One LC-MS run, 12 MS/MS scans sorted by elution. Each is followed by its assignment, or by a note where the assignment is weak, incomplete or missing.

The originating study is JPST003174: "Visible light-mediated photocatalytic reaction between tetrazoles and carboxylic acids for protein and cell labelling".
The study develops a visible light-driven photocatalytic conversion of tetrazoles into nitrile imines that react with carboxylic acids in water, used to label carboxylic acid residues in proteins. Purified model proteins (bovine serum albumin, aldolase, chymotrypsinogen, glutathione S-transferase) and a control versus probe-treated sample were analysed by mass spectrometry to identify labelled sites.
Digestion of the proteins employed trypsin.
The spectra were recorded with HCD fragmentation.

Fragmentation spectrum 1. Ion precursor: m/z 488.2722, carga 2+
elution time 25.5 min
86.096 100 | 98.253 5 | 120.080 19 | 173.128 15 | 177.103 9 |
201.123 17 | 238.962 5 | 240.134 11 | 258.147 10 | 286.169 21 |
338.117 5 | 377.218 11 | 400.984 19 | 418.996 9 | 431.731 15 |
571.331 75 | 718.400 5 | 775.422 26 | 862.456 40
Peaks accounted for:
y4: 571.331
y4²⁺: 286.169
y5 +F: 718.400
y6 +G: 775.422
y7 +S: 862.456
y7²⁺: 431.731
b2 +IS: 201.123
b3 +G: 258.147
b3-H2O: 240.134
a2: 173.128
immonium L/I: 86.096
immonium F: 120.080
Candidate: ISGFPK(cam)NR (confidence 70%)

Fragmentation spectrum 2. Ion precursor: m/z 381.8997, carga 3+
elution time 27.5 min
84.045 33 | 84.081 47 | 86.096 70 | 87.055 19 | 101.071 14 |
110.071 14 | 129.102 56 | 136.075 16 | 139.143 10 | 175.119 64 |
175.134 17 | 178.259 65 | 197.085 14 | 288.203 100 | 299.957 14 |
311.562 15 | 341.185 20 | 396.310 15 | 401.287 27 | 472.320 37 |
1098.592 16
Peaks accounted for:
y1 +R: 175.119
y2 +L: 288.203
y3 +I: 401.287
y4 +A: 472.320
immonium Q-NH3: 84.045
immonium K-NH3: 84.081
immonium L/I: 86.096
immonium N: 87.055
immonium Q: 101.071
Candidate: KLTQSNAILR (confidence 75%) / KITQSNAILR (confidence 15%)
I/L variants: identical fragment masses.

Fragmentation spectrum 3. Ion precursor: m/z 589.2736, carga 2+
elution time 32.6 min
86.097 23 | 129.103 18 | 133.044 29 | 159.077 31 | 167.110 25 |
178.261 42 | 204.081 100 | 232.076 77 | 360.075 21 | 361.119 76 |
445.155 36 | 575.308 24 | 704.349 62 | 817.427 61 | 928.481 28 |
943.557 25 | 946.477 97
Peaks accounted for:
y4: 575.308
y5 +E: 704.349
y6 +L: 817.427
y7 +E: 946.477
b2 +C(cam)A: 232.076
b3 +E: 361.119
y1-H2O: 129.103
a1: 133.044
a2: 204.081
EEE(cam) internal: 445.155
immonium L/I: 86.097
Candidate: C(cam)AELEEE(cam)LK (confidence 35%) / C(cam)AELEE(cam)ELK (confidence 35%)
Localization is not certain.

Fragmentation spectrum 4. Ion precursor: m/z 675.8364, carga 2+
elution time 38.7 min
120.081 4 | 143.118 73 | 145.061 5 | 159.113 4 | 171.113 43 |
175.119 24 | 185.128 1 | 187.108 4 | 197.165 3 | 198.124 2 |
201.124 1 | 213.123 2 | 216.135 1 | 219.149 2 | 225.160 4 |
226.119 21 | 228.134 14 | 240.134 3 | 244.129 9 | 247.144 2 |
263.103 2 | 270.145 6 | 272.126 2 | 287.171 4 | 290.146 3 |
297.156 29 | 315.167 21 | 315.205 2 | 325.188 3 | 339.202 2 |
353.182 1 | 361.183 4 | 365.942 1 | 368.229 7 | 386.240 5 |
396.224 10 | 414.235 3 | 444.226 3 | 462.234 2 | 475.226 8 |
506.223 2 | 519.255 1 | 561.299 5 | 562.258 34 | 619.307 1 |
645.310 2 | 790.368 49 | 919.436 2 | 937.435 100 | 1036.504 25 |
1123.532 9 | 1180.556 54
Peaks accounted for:
y1 +R: 175.119
y2 +D: 290.146
y3 +A: 361.183
y4 +N: 475.226
y5 +S: 562.258
y7 +DI: 790.368
y8 +F: 937.435
y9 +V: 1036.504
y10 +S: 1123.532
y11 +G: 1180.556
b2 +AV: 171.113
b3 +G: 228.134
b4 +S: 315.167
b5 +V: 414.235
b6 +F: 561.299
b4-H2O: 297.156
b5-H2O: 396.224
a2: 143.118
a4: 287.171
a5: 386.240
GS internal: 145.061
SV-CO internal: 159.113
SV internal: 187.108
IS internal: 201.124
VF-CO internal: 219.149
VGS-H2O internal: 226.119
VGS internal: 244.129
VF internal: 247.144
FD internal: 263.103
immonium F: 120.081
Candidate: AVGSVFDISNADR (confidence 99%)
Error: +0.5 ppm; Matched intensity: 91%; Backbone bonds with an ion: 10 of 12; Protein's organism: Oryctolagus cuniculus; Order taken from the database: A1-V2, D7-I8

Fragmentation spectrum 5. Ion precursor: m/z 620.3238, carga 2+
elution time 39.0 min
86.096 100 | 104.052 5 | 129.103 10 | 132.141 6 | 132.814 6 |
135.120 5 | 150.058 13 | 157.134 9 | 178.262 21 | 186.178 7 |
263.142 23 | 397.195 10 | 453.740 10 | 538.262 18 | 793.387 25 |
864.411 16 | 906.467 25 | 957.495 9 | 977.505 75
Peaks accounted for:
y1 +M: 150.058
y2 +I: 263.142
b5: 538.262
b8 +PSA: 793.387
b8²⁺: 397.195
b9 +L: 906.467
b9²⁺: 453.740
b10 +A: 977.505
immonium L/I: 86.096
immonium M: 104.052
Candidate: IGEHTPSALAIM (confidence 90%)
Error: +0.1 ppm; Matched intensity: 77%; Backbone bonds with an ion: 5 of 11; Protein's organism: Oryctolagus cuniculus; Order taken from the database: I1-T5, P6-A8

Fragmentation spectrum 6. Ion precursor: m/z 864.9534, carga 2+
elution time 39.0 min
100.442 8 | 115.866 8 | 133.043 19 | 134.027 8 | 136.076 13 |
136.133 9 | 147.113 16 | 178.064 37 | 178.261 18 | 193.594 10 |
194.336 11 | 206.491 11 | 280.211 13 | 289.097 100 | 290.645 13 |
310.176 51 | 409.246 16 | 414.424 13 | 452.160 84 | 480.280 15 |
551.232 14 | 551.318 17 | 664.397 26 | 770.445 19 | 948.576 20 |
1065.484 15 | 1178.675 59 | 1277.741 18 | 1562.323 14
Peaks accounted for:
y1 +K: 147.113
y2 +Y: 310.176
y3 +V: 409.246
y4 +A: 480.280
y5 +A: 551.318
y6 +L: 664.397
y8 +K(cam)V: 948.576
y10 +TE: 1178.675
y11 +V: 1277.741
b2 +C(cam)Q: 289.097
b3 +Y: 452.160
b4 +V: 551.232
a1: 133.043
immonium Y: 136.076
Candidate: C(cam)QYVTEK(cam)VLAAVYK (confidence 70%)

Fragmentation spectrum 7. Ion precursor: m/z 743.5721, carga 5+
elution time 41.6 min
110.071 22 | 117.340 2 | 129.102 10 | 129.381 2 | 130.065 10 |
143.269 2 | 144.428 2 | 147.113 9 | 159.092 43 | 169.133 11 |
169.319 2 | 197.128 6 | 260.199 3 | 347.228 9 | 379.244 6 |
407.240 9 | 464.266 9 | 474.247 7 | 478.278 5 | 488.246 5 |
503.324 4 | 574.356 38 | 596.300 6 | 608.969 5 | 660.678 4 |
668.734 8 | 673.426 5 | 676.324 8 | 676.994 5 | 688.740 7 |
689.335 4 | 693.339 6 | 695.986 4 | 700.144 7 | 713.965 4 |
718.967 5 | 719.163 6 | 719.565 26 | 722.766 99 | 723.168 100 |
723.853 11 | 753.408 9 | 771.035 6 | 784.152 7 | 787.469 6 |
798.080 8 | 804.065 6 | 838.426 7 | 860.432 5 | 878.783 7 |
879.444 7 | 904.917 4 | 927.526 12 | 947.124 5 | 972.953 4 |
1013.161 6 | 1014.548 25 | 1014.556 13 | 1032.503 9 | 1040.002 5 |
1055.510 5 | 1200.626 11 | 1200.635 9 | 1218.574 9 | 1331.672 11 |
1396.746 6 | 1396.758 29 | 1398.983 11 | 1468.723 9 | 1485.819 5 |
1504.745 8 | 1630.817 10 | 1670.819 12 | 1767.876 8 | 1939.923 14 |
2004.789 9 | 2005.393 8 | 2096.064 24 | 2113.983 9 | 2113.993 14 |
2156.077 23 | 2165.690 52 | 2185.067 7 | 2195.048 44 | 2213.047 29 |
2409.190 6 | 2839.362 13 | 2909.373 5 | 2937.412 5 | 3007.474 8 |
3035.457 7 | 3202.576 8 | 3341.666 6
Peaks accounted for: no ion series assigned
Candidate: unknown

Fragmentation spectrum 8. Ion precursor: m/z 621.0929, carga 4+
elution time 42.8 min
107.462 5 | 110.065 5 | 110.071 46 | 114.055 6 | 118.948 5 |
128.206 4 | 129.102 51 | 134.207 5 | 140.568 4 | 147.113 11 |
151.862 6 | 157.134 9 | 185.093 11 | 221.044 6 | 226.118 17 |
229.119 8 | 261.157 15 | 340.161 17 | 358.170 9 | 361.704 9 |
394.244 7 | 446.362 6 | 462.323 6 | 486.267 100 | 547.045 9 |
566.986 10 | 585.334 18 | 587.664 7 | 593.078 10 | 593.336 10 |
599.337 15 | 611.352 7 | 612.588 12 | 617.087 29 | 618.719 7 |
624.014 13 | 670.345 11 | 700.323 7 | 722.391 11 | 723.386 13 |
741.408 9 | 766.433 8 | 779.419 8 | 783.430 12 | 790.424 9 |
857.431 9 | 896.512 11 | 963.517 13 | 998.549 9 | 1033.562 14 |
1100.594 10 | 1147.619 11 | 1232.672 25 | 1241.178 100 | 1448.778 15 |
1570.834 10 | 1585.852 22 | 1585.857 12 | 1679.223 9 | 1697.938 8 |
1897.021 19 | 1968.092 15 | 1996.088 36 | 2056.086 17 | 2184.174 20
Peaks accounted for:
y1 +K: 147.113
y2 +N: 261.157
y4 +PQ: 486.267
y5 +V: 585.334
y6 +H: 722.391
y6²⁺: 361.704
y12: 1448.778
y13 +H: 1585.852
y14³⁺ +I: 566.986
b6: 670.345
b7 +L: 783.430
b8 +I: 896.512
b9 +H: 1033.562
b10 +N: 1147.619
b16: 1897.021
b17 +V: 1996.088
b17²⁺: 998.549
y1-H2O: 129.102
a17: 1968.092
prec²⁺: 1241.178
PQN internal: 340.161
immonium H: 110.071
Candidate: (carb)-AALKDQLIHNLLKEEHVPQNK (confidence 75%) / AALK(carb)DQLIHNLLKEEHVPQNK (confidence 5%)
Localization is not certain.

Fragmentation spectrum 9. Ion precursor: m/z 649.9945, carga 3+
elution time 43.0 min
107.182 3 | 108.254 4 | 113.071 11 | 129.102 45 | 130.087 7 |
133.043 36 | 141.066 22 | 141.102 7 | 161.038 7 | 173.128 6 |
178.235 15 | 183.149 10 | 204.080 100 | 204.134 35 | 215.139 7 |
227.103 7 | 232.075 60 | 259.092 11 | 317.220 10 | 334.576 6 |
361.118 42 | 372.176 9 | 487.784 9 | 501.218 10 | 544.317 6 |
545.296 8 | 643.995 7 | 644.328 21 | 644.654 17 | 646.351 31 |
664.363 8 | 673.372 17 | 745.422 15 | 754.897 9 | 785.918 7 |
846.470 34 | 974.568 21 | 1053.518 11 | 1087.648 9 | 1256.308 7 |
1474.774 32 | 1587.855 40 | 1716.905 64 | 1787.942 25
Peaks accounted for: no ion series assigned
Candidate: no reliable match

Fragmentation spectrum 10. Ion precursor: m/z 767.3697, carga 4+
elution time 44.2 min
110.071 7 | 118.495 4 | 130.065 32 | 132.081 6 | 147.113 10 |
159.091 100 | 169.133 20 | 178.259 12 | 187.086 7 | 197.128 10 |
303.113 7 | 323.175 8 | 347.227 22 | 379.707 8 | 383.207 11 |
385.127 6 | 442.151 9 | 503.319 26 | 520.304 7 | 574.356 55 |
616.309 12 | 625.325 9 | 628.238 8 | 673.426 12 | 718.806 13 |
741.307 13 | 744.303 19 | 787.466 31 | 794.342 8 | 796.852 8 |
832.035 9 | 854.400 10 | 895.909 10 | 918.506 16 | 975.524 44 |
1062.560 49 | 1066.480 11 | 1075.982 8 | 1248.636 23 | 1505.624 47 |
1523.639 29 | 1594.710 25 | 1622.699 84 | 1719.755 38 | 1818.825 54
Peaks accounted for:
y1 +K: 147.113
y3 +SL: 347.227
y5 +GV: 503.319
y6 +A: 574.356
y7 +V: 673.426
y8 +N: 787.466
y9 +M: 918.506
y10 +G: 975.524
y11 +S: 1062.560
y12 +W: 1248.636
b3 +SC(cam)H: 385.127
b4 +G: 442.151
b6 +WI: 741.307
b7 +L: 854.400
b13²⁺: 718.806
b14 +S: 1523.639
b15 +V: 1622.699
b16 +P: 1719.755
b17 +V: 1818.825
y12-NH3²⁺: 616.309
b14-H2O: 1505.624
a15: 1594.710
VP-CO internal: 169.133
VP internal: 197.128
GMN internal: 303.113
PVW internal: 383.207
immonium H: 110.071
immonium W: 159.091
Candidate: SC(cam)HGWILGEHGDSSVPVWSGMNVAGVSLK (confidence 99%)
Error: +0.3 ppm; Matched intensity: 82%; Backbone bonds with an ion: 18 of 28; Order taken from the database: S1-H3, W5-I6, G8-S13, G25-V26, S27-L28

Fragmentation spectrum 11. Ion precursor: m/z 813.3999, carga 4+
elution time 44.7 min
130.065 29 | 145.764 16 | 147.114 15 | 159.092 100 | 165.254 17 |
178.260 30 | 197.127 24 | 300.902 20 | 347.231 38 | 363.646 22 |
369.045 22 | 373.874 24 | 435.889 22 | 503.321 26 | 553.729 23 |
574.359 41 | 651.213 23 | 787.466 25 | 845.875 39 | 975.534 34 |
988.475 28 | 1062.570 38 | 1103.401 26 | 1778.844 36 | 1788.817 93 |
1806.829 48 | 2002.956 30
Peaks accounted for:
y1 +K: 147.114
y3 +SL: 347.231
y5 +GV: 503.321
y6 +A: 574.359
y8 +NV: 787.466
y10 +GM: 975.534
y11 +S: 1062.570
b17: 1806.829
b19 +PV: 2002.956
b17-H2O: 1788.817
a17: 1778.844
immonium W: 159.092
Candidate: ALSC(cam)HGWILGEHGDSSVPVWSGMNVAGVSLK (confidence 90%)
Error: +0.2 ppm; Matched intensity: 59%; Backbone bonds with an ion: 9 of 30; Order taken from the database: A1-V17, P18-V19, G22-M23, N24-V25, G27-V28, S29-L30

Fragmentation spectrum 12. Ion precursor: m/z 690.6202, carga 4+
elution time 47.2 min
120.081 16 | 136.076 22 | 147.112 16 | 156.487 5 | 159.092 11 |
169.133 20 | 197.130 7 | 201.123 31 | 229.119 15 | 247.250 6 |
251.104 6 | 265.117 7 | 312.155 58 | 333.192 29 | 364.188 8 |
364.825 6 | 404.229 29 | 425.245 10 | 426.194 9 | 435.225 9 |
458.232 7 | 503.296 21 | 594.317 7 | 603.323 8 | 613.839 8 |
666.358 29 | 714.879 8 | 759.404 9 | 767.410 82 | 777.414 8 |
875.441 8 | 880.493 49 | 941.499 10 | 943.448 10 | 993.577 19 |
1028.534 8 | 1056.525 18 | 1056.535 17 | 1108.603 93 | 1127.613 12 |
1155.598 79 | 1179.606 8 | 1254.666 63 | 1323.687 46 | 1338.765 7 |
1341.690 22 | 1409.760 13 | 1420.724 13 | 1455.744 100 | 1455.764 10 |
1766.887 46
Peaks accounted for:
y1 +K: 147.112
y2 +W: 333.192
y3 +A: 404.229
y4 +V: 503.296
y5 +Y: 666.358
y6 +T: 767.410
y7 +L: 880.493
y8 +I: 993.577
y9 +D: 1108.603
y21⁴⁺: 613.839
b7: 943.448
b8 +L: 1056.525
b9 +V: 1155.598
b10 +V: 1254.666
b11 +S: 1341.690
b12 +N: 1455.744
b15 +PVD: 1766.887
b11-H2O: 1323.687
b15-NH3²⁺: 875.441
a8: 1028.534
PV-CO internal: 169.133
PV internal: 197.130
DI-CO internal: 201.123
DI internal: 229.119
TY internal: 265.117
PVD internal: 312.155
TYV internal: 364.188
HC(cam)K internal: 426.194
TYVA internal: 435.225
immonium Y: 136.076
immonium W: 159.092
Candidate: (cam)-YSPHC(cam)KLLVVSNPVDILTYVAWK (confidence 35%) / YSPH(cam)C(cam)KLLVVSNPVDILTYVAWK (confidence 25%) / YSPHC(cam)K(cam)LLVVSNPVDILTYVAWK (confidence 15%)
Localization is not certain.